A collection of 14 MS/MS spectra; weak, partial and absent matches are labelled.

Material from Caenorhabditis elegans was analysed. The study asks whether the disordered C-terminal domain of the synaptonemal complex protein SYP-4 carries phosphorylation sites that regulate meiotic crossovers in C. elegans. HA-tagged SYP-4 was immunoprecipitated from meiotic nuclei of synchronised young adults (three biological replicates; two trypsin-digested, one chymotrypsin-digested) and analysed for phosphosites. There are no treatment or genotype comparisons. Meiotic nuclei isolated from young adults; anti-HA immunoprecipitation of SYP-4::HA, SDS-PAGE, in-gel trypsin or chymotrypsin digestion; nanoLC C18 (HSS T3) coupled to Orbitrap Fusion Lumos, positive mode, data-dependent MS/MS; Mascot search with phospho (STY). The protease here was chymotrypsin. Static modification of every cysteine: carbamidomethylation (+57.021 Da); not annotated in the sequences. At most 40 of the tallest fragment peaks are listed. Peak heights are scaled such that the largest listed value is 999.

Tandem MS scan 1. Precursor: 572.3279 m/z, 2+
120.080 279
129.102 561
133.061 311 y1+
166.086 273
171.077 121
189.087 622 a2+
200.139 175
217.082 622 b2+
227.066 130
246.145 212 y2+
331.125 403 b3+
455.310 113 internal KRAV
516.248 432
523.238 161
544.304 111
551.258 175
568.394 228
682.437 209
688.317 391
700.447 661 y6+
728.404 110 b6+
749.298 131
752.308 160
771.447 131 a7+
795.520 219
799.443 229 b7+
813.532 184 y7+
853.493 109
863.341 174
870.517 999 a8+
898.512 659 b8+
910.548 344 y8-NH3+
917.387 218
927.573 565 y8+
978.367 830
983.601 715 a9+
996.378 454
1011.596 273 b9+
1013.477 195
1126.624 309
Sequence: SENIKRAVIN
Probability correct: 99%
Also possible: none

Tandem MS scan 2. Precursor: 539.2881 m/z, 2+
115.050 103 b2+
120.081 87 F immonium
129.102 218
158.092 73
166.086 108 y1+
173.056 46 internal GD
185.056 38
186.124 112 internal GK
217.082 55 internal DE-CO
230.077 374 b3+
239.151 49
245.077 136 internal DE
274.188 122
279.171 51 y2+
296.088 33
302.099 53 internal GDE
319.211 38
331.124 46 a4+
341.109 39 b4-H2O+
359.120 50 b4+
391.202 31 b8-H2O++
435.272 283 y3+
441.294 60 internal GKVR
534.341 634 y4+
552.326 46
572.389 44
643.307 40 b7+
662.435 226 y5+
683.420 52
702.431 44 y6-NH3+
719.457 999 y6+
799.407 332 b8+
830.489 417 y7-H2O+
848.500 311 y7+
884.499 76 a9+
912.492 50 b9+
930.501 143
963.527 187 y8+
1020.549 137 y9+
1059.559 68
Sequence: GGDEGKVRIF
Probability correct: 99%
Also possible: none

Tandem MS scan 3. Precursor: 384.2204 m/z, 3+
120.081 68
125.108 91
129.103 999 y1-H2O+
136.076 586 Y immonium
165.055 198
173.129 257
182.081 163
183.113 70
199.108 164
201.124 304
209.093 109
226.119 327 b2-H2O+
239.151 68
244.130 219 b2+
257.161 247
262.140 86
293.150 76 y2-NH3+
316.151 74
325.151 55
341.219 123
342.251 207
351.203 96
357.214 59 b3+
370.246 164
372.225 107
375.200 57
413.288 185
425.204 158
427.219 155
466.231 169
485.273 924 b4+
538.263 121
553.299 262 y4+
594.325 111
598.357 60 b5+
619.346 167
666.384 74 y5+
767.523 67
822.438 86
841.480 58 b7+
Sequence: KDLQIDKYK
Probability correct: 85%
Also possible: DKAGLIKYDK [5%]

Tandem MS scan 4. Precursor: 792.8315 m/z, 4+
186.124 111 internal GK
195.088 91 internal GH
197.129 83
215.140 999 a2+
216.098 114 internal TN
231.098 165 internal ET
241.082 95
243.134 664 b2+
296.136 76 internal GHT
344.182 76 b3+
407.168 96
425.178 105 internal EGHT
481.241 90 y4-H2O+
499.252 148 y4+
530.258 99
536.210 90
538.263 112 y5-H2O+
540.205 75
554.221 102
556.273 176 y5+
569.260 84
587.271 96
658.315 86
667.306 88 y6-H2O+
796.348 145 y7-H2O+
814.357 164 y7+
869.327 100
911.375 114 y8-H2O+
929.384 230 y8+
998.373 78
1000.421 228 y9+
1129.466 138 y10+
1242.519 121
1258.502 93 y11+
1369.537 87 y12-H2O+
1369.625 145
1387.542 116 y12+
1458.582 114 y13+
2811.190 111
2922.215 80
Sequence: LETNGKEGAGAS(+79.97)EEEKAEEEADEEGHTEL
Probability correct: 70%
Also possible: LET(+79.97)NGKEGAGASEEEKAEEEADEEGHTEL [5%]

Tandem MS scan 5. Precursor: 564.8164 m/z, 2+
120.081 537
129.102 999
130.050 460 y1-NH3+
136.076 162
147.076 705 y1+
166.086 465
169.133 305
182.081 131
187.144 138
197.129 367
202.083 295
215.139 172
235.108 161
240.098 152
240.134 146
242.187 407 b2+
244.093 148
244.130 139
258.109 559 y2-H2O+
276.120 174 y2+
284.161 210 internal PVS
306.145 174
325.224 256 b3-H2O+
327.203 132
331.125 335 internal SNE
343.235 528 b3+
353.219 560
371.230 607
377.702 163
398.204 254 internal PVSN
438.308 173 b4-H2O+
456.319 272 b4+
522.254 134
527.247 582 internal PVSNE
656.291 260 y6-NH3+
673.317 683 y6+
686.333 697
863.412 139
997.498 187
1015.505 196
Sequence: IKTIPVSNEQ
Probability correct: 98%
Also possible: none

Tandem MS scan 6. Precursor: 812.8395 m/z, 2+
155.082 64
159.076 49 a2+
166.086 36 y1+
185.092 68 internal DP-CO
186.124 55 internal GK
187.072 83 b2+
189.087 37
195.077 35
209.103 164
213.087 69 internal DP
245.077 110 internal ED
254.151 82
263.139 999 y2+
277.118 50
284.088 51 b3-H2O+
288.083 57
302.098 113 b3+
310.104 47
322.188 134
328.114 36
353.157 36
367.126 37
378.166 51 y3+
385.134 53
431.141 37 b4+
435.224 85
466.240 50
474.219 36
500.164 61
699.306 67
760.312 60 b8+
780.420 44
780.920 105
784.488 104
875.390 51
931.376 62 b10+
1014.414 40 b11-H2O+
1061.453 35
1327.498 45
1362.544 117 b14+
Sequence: GEDEGKGSGNTQSDPF
Probability correct: 99%
Also possible: none

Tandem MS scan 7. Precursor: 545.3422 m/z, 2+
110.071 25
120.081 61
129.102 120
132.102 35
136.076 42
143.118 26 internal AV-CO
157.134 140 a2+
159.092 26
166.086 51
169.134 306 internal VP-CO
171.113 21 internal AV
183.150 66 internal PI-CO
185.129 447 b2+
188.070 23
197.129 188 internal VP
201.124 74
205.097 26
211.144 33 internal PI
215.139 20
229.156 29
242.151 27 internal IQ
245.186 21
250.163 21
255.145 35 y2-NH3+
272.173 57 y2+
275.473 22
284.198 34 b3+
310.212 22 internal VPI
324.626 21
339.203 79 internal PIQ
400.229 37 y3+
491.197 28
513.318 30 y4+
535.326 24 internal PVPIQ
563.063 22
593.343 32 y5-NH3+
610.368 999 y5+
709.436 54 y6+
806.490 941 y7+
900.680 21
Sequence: LAVPVPIQPR
Probability correct: 99%
Also possible: none

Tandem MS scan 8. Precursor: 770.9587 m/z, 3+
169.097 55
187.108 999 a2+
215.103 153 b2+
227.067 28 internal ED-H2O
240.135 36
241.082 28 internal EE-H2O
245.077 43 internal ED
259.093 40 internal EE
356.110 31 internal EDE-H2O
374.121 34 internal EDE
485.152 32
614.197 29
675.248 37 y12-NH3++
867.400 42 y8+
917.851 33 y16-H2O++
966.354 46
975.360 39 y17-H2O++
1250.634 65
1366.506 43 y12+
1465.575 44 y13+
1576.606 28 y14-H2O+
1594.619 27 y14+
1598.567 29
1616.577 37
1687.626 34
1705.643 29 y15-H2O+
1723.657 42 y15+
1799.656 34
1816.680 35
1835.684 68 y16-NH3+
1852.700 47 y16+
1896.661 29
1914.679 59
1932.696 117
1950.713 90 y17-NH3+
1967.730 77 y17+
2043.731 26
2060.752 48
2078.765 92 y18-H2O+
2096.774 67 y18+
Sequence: DVEDEEEVMSENGSNKSNNF and a calcium ion in place of two protons (+37.947 Da), position not fixed by the fragments
Probability correct: 40%
Also possible: none

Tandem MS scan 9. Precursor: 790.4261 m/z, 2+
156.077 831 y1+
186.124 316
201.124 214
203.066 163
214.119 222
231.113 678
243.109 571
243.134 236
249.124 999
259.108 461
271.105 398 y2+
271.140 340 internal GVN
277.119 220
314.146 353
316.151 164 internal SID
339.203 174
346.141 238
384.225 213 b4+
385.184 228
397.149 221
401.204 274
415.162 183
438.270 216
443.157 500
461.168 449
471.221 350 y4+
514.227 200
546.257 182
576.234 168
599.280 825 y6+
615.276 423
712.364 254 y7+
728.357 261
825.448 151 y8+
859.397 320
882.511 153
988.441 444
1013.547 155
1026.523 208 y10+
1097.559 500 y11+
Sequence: LGVNVANSLIGASIDH
Probability correct: 99%
Also possible: none

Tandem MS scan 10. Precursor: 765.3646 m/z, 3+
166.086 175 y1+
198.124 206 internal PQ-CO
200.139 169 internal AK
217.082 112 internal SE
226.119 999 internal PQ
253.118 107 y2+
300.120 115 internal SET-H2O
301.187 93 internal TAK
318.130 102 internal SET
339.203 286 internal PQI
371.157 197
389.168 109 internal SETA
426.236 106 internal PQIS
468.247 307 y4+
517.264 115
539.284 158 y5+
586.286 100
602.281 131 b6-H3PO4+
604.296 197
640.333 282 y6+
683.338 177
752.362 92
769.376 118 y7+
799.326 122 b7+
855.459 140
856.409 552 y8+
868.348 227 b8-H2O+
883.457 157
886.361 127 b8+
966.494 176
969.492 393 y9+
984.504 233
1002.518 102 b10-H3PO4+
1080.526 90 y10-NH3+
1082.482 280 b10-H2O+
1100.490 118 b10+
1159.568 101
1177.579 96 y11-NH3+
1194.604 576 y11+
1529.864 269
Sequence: TSKSS(+79.97)EVSITPQISETAKSSF
Probability correct: 30%
Also possible: TSKS(+79.97)SEVSITPQISETAKSSF [30%]; TS(+79.97)KSSEVSITPQISETAKSSF [30%]; T(+79.97)SKSSEVSITPQISETAKSSF [5%]

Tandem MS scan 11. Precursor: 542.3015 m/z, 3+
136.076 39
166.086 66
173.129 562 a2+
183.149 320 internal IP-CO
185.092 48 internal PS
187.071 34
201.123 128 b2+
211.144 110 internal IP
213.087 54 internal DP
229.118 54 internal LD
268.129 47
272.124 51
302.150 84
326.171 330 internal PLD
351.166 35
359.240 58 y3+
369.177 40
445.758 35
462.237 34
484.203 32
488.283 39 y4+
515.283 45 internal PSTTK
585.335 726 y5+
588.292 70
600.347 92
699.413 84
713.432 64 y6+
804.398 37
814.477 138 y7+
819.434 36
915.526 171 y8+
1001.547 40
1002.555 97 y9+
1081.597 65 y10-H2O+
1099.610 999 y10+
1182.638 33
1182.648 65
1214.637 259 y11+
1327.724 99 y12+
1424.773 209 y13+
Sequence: SIPLDPSTTKPELAR
Probability correct: 99%
Also possible: none

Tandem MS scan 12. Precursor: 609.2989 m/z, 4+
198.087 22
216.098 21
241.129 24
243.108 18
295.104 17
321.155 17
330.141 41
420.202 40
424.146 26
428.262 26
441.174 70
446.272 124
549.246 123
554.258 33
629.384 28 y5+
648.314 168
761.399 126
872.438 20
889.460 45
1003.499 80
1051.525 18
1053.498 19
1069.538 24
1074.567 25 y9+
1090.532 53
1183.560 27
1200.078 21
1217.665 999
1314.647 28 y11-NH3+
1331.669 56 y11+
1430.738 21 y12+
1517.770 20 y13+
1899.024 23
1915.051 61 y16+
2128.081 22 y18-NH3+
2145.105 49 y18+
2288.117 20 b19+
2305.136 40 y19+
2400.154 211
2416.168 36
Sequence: ECDDLRKSVQETNTEARRVQ
Probability correct: 90%
Also possible: none

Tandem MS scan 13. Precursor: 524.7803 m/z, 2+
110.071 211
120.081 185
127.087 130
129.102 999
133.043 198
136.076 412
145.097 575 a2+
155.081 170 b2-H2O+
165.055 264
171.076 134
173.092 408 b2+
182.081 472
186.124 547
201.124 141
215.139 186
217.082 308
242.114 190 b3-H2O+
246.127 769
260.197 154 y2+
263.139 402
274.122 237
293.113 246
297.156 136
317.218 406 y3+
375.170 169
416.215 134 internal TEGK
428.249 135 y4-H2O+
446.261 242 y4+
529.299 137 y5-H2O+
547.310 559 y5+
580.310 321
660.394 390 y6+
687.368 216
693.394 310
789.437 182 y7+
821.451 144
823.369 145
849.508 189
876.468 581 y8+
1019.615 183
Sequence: ATSEITEGKL
Probability correct: 99%
Also possible: none

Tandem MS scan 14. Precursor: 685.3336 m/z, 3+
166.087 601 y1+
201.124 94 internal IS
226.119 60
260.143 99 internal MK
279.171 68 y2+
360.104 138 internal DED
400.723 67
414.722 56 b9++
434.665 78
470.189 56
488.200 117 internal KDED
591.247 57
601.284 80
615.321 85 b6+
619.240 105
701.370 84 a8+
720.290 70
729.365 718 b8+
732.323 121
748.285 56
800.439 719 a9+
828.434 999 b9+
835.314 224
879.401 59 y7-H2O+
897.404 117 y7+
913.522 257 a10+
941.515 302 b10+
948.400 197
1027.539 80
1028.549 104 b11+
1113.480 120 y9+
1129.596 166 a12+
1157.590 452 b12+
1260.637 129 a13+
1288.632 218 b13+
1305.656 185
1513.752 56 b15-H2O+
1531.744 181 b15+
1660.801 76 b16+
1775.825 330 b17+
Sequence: SRQAATGGVISEMKDEDLF
Probability correct: 99%
Also possible: none